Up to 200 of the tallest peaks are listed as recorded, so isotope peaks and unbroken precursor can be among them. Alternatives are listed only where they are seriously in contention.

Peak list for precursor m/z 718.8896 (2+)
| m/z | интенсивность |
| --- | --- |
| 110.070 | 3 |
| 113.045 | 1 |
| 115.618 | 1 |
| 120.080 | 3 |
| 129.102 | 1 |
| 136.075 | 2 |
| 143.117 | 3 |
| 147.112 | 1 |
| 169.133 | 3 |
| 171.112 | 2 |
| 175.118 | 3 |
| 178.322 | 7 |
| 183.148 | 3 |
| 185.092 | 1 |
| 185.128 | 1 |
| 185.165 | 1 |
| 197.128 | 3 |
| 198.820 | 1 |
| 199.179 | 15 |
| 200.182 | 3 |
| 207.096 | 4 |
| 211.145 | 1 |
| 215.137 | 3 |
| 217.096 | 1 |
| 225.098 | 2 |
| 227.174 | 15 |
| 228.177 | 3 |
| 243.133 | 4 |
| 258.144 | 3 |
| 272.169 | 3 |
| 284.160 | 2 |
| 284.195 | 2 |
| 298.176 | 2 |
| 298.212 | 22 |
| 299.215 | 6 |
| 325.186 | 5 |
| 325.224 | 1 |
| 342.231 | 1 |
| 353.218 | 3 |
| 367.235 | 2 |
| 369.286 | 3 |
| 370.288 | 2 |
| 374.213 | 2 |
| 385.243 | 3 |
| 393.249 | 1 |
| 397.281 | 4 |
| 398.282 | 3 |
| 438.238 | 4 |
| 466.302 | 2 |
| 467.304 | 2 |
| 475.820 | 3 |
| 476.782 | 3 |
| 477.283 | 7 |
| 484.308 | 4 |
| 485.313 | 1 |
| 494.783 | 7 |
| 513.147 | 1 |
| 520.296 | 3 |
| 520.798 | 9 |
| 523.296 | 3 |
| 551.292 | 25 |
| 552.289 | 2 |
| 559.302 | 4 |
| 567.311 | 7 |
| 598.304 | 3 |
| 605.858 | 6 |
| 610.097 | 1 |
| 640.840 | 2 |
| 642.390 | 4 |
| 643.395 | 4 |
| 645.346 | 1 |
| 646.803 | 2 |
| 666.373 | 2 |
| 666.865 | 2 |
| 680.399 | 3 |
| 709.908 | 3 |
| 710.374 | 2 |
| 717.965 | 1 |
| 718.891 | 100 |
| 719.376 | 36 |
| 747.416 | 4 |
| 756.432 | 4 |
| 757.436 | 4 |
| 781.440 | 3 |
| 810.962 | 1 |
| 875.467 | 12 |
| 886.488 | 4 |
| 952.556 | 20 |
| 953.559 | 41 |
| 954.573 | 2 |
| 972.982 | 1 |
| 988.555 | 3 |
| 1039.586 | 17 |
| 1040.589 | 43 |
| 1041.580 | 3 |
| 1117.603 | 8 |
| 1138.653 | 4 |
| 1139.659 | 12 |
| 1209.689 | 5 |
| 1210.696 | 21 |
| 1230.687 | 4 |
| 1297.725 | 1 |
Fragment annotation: 207.096 y2+ +TS | 886.488 y8+ | 225.098 b2+ +HS | 551.292 b5+ +NVI | 747.416 b7+ +PV | 374.213 b7++ | 875.467 b8+ +Q | 438.238 b8++ | 988.555 b9+ +L | 494.783 b9++ | 1117.603 b10+ +E | 559.302 b10++ | 1230.687 b11+ +L | 666.373 b12++ +T | 523.296 a5+ | 710.374 prec-NH3++ | 718.891 prec++ | 110.070 immonium H
Top hit: HSNVIPVQLELTS, 0.99
PTMs: none
Molecular formula: C63H105N17O21
Theoretical neutral mass: 1435.7671 Da
Error: -1.7 ppm
Matched intensity: 30%
Cleavages seen: 8 of 12
Observed mass: 1435.765 Da
Residues the ladder does not order: H1-S2, N3-I5, P6-V7

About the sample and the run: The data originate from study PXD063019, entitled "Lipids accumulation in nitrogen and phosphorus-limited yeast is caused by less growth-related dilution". The study's record names Yarrowia lipolytica and Rhodotorula toruloides. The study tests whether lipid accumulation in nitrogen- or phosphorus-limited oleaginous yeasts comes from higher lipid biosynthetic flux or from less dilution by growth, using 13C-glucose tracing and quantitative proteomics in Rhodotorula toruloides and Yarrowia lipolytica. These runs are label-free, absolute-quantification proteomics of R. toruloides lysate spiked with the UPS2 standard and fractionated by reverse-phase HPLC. Experimental condition: strain: IFO0880; material: cells; method: label-free data-dependent acquisition, Orbitrap Fusion Lumos. Protease: trypsin. Fragmentation type: HCD.